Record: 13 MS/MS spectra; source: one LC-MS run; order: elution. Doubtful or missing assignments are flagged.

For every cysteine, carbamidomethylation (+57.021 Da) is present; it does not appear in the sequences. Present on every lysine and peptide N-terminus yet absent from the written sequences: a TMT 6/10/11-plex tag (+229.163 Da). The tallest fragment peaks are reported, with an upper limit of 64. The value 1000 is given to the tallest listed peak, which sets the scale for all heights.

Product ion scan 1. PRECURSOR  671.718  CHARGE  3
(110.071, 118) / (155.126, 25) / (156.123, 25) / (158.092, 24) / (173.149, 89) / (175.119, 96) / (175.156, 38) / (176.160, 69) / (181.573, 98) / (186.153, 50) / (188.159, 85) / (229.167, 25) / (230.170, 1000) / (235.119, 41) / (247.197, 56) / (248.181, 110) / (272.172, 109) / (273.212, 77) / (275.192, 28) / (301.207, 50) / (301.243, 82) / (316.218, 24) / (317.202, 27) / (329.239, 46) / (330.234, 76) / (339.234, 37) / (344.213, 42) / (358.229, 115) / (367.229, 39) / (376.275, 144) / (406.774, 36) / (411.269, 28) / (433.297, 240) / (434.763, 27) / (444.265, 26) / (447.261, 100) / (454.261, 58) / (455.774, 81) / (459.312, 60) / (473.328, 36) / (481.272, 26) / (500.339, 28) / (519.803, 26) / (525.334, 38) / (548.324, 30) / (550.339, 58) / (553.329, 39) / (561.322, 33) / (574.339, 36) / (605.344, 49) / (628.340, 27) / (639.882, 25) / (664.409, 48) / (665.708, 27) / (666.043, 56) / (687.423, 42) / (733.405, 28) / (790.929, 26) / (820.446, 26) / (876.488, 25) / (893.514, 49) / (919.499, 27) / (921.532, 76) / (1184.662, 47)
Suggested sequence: VGRRPDQQLQGDGK as its M+1 isotope (99%)
Intensity explained: 45% | Cleavages seen: 8 of 13 | Taxon: Mus musculus | Observed mass: 2012.132 Da (M+1 peak)
Ions assigned: cleaved tag (230.170), a1 (301.243), b1 (329.239), y1 (376.275), y2 (433.297), b6-NH3++ (447.261), b6++ (455.774), b7++ (519.803), b3-NH3 (525.334), y3 (548.324), y4 (605.344), precursor-NH3+++ (665.708), precursor-NH3+++ M+1 (666.043), y5 (733.405), b6-NH3 (893.514)

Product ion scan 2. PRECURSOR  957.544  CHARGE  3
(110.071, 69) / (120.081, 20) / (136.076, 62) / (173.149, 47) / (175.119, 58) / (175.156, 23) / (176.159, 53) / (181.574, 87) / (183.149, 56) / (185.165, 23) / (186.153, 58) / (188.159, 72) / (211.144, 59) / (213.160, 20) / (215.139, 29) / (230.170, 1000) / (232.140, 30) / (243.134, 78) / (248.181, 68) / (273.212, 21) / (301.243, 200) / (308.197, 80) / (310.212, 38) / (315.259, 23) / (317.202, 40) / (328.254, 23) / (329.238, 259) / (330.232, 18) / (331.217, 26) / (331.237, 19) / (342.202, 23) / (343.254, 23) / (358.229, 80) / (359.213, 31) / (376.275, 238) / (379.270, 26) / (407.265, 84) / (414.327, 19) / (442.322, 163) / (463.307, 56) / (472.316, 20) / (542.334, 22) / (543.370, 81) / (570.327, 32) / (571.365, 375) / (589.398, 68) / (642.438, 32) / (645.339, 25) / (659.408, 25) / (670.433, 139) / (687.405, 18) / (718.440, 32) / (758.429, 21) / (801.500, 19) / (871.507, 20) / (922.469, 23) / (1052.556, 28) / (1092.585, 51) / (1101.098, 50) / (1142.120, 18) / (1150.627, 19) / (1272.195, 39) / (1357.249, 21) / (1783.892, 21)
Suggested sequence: VLEVPPIVYLRQEQEEEGRK as its M+1 isotope (60%); VLEVPPIVYLRQ[Deamidated]EQEEEGRK (15%); VLEVPPIVYLRQEQ[Deamidated]EEEGRK (15%)
A deamidated peptide is hard to tell from a heavier isotope of the unmodified one.
Taxon: Mus musculus | Observed mass: 2869.610 Da (M+1 peak)
Ions assigned, taking the likeliest candidate: imm Y (136.076), cleaved tag (230.170), a1 (301.243), internal PPI (308.197), internal PIV (310.212), b1 (329.238), internal LEV (342.202), y1 (376.275), internal VPPI (407.265), a2 (414.327), b2 (442.322), a3 (543.370), internal PPIVY (570.327), b3 (571.365), y3 (589.398), a4 (642.438), b4 (670.433), y4 (718.440)

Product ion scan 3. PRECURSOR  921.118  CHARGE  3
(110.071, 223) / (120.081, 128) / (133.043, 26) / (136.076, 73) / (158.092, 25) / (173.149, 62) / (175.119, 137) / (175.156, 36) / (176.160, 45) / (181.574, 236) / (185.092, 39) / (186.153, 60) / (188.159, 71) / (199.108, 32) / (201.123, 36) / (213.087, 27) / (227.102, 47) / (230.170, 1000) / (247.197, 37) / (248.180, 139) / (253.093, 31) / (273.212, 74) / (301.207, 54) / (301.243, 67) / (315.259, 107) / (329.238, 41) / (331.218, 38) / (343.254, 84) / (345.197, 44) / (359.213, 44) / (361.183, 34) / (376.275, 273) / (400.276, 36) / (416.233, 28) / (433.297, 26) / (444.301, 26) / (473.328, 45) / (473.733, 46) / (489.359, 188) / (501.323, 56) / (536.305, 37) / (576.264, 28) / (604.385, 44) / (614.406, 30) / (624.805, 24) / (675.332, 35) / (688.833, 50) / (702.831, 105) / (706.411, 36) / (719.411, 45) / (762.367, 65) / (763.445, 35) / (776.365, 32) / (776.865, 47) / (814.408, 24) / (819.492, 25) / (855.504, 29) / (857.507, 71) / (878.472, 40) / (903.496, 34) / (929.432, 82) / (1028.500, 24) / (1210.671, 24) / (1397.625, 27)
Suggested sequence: GECVRDVCAQFLEM[Oxidation]TDDKL as its M+1 isotope (99%)
Intensity explained: 40% | Cleavages seen: 9 of 18 | Taxon: Mus musculus | Observed mass: 2760.332 Da (M+1 peak)
Ions assigned: imm F (120.081), imm C(cam) (133.043), cleaved tag (230.170), b2 (416.233), b6++ (473.733), y2 (489.359), b3 (576.264), y3 (604.385), b4 (675.332), b10++ (702.831), y4 (719.411), b11++ (776.365), b11++ M+1 (776.865), b5-NH3 (814.408), y6-CH4SO (903.496), b6-NH3 (929.432), b7-NH3 (1028.500)

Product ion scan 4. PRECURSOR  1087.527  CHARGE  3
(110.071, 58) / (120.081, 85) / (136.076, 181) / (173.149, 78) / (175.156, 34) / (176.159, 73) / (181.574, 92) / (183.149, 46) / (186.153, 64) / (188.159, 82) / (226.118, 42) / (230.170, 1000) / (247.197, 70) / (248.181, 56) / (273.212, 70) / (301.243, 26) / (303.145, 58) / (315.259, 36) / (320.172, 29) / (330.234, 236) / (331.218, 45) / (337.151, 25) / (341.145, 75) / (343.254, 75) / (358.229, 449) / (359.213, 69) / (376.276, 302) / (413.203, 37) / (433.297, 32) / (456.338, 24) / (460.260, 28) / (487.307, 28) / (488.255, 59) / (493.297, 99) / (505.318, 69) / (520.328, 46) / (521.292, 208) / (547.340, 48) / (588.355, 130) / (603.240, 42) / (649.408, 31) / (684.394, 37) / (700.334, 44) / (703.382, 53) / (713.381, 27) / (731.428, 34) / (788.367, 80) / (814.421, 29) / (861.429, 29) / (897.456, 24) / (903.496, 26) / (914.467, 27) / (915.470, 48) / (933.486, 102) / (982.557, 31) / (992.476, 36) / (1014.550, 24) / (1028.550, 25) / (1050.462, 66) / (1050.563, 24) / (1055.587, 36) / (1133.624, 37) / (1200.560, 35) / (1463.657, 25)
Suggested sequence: QYPLSDYRQPQDFDYFTVDM[Oxidation]EK as its M+1 isotope (85%)
Intensity explained: 62% | Cleavages seen: 6 of 21 | Observed mass: 3259.559 Da (M+1 peak)
Ions assigned: imm F (120.081), imm Y (136.076), cleaved tag (230.170), a1 (330.234), internal PQD (341.145), b1 (358.229), y1 (376.276), internal PLSD (413.203), y2-H2O (487.307), a2 (493.297), y2 (505.318), b2 (521.292), y3-CH4SO (588.355), internal PQDFD (603.240), y4-CH4SO (703.382), b4 (731.428), y6-CH4SO (903.496), b6-H2O (915.470), b6 (933.486), y7-CH4SO (1050.563)

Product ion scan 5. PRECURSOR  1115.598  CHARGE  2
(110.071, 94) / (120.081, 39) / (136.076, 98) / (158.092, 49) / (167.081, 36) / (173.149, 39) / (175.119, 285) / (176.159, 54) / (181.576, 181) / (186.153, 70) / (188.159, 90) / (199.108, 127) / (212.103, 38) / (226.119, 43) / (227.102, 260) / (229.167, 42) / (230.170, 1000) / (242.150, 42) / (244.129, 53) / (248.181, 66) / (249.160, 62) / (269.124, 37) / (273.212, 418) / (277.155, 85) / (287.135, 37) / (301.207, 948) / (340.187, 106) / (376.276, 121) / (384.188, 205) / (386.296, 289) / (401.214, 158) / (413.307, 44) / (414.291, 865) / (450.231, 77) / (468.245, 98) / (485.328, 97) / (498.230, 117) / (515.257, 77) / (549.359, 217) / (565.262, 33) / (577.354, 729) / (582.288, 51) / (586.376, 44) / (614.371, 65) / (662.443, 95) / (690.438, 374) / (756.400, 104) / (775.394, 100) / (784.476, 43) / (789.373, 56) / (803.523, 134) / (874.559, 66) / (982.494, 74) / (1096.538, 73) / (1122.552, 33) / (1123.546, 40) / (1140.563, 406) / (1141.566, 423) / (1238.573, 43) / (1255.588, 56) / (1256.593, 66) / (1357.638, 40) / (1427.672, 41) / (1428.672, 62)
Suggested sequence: ALYLIATN[Deamidated]GTPELQNPER (99%)
Intensity explained: 84% | Cleavages seen: 13 of 17 | Taxon: Mus musculus | Observed mass: 2229.181 Da
Ions assigned: imm Y (136.076), y1-NH3 (158.092), y1 (175.119), internal TP (199.108), internal NP (212.103), internal PE (227.102), cleaved tag (230.170), internal LQ (242.150), internal LY-CO (249.160), a1 (273.212), internal LY (277.155), y2-NH3 (287.135), b1 (301.207), internal PEL (340.187), y3-NH3 (384.188), a2 (386.296), y3 (401.214), b2 (414.291), internal PELQ (468.245), y4-NH3 (498.230), y4 (515.257), a3 (549.359), b3 (577.354), internal PELQN (582.288), a4 (662.443), b4 (690.438), y6 (756.400), b5 (803.523), b6 (874.559), y8 (982.494), y10-H2O (1122.552), y10-NH3 (1123.546), y10 (1140.563), y10 M+1 (1141.566), y11-NH3 (1238.573), y11 (1255.588), y11 M+1 (1256.593), y13 (1427.672), y13 M+1 (1428.672)

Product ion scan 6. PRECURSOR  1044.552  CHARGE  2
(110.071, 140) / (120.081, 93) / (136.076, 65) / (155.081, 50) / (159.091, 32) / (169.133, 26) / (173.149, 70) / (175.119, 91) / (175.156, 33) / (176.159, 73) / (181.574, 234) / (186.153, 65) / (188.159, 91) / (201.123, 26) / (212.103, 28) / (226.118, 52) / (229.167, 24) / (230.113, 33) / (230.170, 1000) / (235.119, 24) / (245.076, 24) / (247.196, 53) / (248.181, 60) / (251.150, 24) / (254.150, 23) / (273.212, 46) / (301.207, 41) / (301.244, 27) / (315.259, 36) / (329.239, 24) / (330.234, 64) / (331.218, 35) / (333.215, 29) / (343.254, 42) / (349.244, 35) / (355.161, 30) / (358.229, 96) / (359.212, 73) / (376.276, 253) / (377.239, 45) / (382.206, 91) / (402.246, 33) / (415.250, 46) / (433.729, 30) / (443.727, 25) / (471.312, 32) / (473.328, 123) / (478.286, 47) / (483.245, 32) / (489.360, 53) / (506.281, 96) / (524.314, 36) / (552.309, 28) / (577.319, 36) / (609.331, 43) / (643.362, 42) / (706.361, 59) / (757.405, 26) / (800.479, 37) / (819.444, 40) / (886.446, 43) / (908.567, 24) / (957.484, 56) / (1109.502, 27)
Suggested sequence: EFAELYENFQNPK as its M+1 isotope (90%)
Intensity explained: 44% | Cleavages seen: 7 of 12 | Taxon: Mus musculus | Observed mass: 2087.089 Da (M+1 peak)
Ions assigned: imm F (120.081), imm Y (136.076), cleaved tag (230.170), a1 (331.218), b1 (359.212), y1 (376.276), y2 (473.328), a2 (478.286), b2 (506.281), b3 (577.319), b4 (706.361), b5 (819.444)

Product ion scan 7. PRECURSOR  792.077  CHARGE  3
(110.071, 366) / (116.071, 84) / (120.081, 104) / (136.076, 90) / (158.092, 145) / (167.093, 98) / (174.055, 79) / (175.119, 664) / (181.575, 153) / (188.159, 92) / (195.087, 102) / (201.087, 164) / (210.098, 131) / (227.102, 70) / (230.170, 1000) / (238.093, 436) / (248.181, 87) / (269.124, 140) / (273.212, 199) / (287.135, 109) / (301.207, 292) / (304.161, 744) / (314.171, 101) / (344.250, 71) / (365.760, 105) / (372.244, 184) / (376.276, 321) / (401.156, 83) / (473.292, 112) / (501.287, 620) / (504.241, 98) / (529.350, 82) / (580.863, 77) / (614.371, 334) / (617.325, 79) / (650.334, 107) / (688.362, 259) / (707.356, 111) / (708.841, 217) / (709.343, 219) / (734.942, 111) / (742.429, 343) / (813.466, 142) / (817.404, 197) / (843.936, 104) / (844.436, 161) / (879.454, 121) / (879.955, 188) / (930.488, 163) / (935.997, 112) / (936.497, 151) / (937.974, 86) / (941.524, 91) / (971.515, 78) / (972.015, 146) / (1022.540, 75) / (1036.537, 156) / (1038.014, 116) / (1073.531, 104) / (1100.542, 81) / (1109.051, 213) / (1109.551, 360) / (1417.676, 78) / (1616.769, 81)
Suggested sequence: AAELQAQW[Dioxidation]ERLEALAEER (85%)
Intensity explained: 63% | Cleavages seen: 15 of 17 | Taxon: Mus musculus | Observed mass: 2373.209 Da
Ions assigned: y1-NH3 (158.092), y1 (175.119), internal AE (201.087), cleaved tag (230.170), a1 (273.212), y2-NH3 (287.135), b1 (301.207), y2 (304.161), internal AEL (314.171), a2 (344.250), b2 (372.244), a3 (473.292), b3 (501.287), y4 (504.241), b4 (614.371), y5 (617.325), y6 (688.362), y11-NH3++ (708.841), y11-NH3++ M+1 (709.343), b5 (742.429), b6 (813.466), y7 (817.404), b12++ (843.936), b12++ M+1 (844.436), b13++ (879.454), b13++ M+1 (879.955), y8 (930.488), b14++ (935.997), b14++ M+1 (936.497), b7 (941.524), b15++ (971.515), b15++ M+1 (972.015)

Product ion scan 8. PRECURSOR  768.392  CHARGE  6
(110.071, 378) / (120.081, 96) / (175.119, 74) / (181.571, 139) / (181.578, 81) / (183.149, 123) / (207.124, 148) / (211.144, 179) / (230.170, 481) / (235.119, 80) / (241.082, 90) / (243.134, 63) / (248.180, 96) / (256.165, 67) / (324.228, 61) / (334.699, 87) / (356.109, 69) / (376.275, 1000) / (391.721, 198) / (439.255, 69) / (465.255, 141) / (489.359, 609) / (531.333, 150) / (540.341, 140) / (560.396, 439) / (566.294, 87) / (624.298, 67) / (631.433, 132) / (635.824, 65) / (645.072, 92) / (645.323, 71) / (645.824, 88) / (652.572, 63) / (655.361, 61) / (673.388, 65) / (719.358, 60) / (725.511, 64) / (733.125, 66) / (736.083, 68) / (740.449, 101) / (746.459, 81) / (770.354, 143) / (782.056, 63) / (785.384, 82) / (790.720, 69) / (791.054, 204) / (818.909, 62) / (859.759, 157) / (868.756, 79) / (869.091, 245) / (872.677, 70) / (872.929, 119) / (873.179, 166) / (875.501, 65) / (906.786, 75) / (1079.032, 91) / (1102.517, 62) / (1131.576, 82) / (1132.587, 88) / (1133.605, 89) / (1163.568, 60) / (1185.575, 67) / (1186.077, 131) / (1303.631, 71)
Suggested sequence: TSIHNFMAHPEFRIEDSQPHIPLIDDTDLEEDAALK as its M+2 isotope (90%)
Intensity explained: 66% | Cleavages seen: 13 of 35 | Taxon: Mus musculus | Observed mass: 4604.308 Da (M+2 peak)
Ions assigned: imm H (110.071), imm F (120.081), internal IP-CO (183.149), internal HP-CO (207.124), internal IP (211.144), cleaved tag (230.170), internal HP (235.119), internal IE (243.134), internal AAL (256.165), internal IPL (324.228), b4++ (334.699), y1 (376.275), b5++ (391.721), internal PLID (439.255), b6++ (465.255), y2 (489.359), b3 (531.333), y3 (560.396), b8++ (566.294), y4 (631.433), y5 (746.459), b18+++ (790.720), b18+++ M+1 (791.054), b20+++ (868.756), b20+++ M+1 (869.091), y6 (875.501), b8 (1131.576), b8 M+1 (1132.587), b18++ (1185.575), b18++ M+1 (1186.077)

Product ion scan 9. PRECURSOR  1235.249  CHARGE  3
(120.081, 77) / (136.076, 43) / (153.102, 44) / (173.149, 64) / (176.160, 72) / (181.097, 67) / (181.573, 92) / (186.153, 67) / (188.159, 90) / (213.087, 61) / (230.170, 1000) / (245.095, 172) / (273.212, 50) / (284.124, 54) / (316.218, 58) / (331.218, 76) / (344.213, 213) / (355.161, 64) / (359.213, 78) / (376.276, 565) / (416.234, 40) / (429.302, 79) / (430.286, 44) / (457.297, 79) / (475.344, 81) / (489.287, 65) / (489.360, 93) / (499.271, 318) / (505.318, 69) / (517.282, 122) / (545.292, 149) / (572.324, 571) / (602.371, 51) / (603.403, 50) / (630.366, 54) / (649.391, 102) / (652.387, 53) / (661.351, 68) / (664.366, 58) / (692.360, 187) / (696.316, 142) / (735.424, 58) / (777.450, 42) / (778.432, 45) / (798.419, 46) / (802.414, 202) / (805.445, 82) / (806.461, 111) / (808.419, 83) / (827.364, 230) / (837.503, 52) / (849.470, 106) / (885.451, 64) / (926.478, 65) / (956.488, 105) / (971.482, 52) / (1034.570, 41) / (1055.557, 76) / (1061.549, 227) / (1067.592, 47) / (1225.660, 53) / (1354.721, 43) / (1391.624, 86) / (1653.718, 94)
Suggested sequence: YREFYQCDFDIAGQFDPM[Oxidation]IPDAECLK as its M+1 isotope (85%)
Intensity explained: 41% | Cleavages seen: 8 of 25 | Taxon: Mus musculus | Observed mass: 3702.725 Da (M+1 peak)
Ions assigned: imm F (120.081), imm Y (136.076), cleaved tag (230.170), internal PDA (284.124), y1 (376.276), y5-H2O++ (416.234), y2 (489.360), y3 (649.391), b8++ (696.316), y4 (778.432), b4-NH3 (808.419), b10++ (827.364), y5 (849.470), b5-NH3 (971.482), y7 (1061.549), y10-CH4SO (1354.721), b8 (1391.624), b10 (1653.718)

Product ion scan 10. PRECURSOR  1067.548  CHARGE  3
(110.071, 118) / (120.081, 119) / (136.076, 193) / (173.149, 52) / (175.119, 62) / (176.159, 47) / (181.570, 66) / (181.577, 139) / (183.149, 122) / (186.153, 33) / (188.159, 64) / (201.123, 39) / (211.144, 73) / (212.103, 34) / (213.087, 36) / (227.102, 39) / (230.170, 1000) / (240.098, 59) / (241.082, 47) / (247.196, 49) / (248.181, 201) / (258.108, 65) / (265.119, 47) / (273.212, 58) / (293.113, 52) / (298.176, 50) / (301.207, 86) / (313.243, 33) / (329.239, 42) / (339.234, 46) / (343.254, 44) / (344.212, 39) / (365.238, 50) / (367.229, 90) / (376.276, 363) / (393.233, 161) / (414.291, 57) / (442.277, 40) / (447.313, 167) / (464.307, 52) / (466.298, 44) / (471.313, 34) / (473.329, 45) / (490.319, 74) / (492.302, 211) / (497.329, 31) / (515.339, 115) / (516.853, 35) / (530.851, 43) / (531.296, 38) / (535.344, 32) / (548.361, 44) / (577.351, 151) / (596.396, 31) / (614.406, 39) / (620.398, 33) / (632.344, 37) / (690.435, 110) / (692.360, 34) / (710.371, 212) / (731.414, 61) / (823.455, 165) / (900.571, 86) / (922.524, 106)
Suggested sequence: YVW[Dioxidation]LVYEQEQPLSCDEPILSNK (40%)
Observed mass: 3199.622 Da
Ions assigned: imm Y (136.076), cleaved tag (230.170), internal PLS (298.176), a1 (365.238), y1 (376.276), b1 (393.233), y6-NH3++ (442.277), a2 (464.307), y2 (490.319), b2 (492.302), y3 (577.351), y4 (690.435), b3-H2O (692.360), b3 (710.371), b4 (823.455), y6 (900.571), b5 (922.524)

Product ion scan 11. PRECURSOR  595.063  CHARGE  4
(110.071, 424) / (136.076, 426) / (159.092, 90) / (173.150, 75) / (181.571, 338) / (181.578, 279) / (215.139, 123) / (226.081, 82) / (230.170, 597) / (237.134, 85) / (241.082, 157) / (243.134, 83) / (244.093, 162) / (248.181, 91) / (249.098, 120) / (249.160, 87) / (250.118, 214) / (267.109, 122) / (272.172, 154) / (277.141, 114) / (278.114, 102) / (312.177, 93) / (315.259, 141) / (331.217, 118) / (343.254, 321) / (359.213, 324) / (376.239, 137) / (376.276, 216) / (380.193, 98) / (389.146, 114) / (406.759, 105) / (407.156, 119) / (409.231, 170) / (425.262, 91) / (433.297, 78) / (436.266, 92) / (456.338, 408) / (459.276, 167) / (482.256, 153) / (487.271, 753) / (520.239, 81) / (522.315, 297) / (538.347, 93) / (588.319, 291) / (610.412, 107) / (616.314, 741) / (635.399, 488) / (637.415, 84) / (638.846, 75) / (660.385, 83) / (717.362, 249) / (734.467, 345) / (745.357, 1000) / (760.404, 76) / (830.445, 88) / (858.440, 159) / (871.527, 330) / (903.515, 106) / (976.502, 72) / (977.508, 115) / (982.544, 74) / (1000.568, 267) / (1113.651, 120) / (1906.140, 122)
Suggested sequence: EQEELENYIEHVLLHRP (99%)
Intensity explained: 71% | Cleavages seen: 13 of 16 | Taxon: Mus musculus | Observed mass: 2376.223 Da
Ions assigned: imm H (110.071), imm Y (136.076), internal EL-CO (215.139), internal EN-H2O (226.081), cleaved tag (230.170), internal HV (237.134), internal EL (243.134), internal EN (244.093), internal EH-H2O (249.098), internal NY-CO (250.118), internal EH (267.109), y2 (272.172), internal NY (278.114), a1 (331.217), b1 (359.213), internal IEH (380.193), internal ENY-H2O (389.146), internal ENY (407.156), y3 (409.231), y7++ (436.266), a2 (459.276), b2 (487.271), internal LENY (520.239), y4 (522.315), a3 (588.319), b3 (616.314), y5 (635.399), a4 (717.362), y6 (734.467), b4 (745.357), y12++ (760.404), a5 (830.445), b5 (858.440), y7 (871.527), b14-NH3++ (976.502), y8 (1000.568), y9 (1113.651)

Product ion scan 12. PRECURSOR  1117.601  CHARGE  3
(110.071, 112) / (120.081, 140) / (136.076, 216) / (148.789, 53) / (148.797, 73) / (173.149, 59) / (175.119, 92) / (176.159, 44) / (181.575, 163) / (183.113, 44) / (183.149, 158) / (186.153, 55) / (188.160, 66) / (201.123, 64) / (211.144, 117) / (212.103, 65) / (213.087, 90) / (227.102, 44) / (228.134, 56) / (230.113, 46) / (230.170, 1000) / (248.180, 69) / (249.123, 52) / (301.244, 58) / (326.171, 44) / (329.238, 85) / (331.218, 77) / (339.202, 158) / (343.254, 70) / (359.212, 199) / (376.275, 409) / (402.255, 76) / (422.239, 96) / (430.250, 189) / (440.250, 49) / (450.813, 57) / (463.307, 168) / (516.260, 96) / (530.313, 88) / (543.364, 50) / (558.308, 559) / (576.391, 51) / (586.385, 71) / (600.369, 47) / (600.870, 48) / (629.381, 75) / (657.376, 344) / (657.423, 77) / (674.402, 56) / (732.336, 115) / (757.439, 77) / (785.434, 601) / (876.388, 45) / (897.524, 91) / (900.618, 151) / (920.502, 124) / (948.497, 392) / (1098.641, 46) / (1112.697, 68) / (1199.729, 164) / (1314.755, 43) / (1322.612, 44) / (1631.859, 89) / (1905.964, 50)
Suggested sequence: EAQVQYPLQTFAIGMEDSPDLLAARK as its M+1 isotope (90%)
Intensity explained: 75% | Cleavages seen: 12 of 25 | Taxon: Mus musculus | Observed mass: 3349.781 Da (M+1 peak)
Ions assigned: imm F (120.081), imm Y (136.076), internal PL-CO (183.149), internal PL (211.144), internal QT-H2O (212.103), internal PD (213.087), internal QV (228.134), internal QT (230.113), cleaved tag (230.170), internal TF (249.123), internal PDL (326.171), a1 (331.218), internal PLQ (339.202), b1 (359.212), y1 (376.275), a2 (402.255), b2 (430.250), internal PLQT (440.250), y6++ (450.813), a3 (530.313), b3 (558.308), y3-NH3 (586.385), y9++ (600.369), y9++ M+1 (600.870), a4 (629.381), b4 (657.376), y4-NH3 (657.423), a5 (757.439), b5 (785.434), y6 (900.618), a6 (920.502), b6 (948.497), y8 (1112.697), y9 (1199.729), y10 (1314.755), y13 (1631.859)

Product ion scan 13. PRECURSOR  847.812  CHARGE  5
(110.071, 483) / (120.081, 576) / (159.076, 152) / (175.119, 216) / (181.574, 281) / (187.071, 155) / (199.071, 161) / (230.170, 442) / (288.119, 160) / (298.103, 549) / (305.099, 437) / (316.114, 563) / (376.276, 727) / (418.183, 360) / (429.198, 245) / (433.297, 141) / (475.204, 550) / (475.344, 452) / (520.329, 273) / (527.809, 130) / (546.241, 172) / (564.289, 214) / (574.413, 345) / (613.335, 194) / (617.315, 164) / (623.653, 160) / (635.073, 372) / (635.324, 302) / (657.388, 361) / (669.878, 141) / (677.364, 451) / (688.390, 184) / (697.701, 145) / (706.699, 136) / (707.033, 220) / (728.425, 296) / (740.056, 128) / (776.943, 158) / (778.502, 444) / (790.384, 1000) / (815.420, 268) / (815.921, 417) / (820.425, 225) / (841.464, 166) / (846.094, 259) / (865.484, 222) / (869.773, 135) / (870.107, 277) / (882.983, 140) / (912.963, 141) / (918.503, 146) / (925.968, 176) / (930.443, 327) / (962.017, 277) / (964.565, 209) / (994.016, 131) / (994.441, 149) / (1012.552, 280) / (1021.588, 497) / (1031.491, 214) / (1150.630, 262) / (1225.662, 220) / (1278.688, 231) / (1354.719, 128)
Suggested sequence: ERPEISLPSDFEHTIHVGFDAVTGEFTGM[Oxidation]PEQW[Trp->Kynurenin]AR (35%)
Observed mass: 4234.024 Da
Ions assigned: imm H (110.071), imm F (120.081), y1 (175.119), cleaved tag (230.170), internal TGE (288.119), b7++ (527.809), y4 (564.289), b10++ (677.364), b16+++ (706.699), b16+++ M+1 (707.033), y6 (790.384), b12++ (815.420), b12++ M+1 (815.921), b20+++ (846.094), b21+++ (869.773), b21+++ M+1 (870.107), b14-NH3++ (925.968), y8-CH4SO (930.443), y8 (994.441), y9-CH4SO (1031.491)

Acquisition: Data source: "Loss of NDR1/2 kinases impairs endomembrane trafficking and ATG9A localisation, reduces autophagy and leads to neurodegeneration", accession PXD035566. The sample was prepared from Mus musculus. The study asks how loss of the kinases NDR1 and NDR2 in neurons affects brain proteostasis, endocytosis and autophagy. Hippocampi from five neuron-specific Ndr1/2 double knockout mice and five control littermates at postnatal day 20 were TMT 10-plex labelled and analysed for total proteome and phosphoproteome. Only two runs are deposited: one high-pH fraction of the total proteome acquired with two fragmentation methods. Sample details: strain: C57BL/6J background; material: hippocampus; time: postnatal day 20; extract: total proteome (phospho-enrichment flow-through), high-pH reversed-phase fraction; tmt mix: 5 control and 5 Ndr1/2 double knockout hippocampi; fraction: high-pH fraction 4. The protease used was trypsin. Measured on Orbitrap Eclipse (HCD).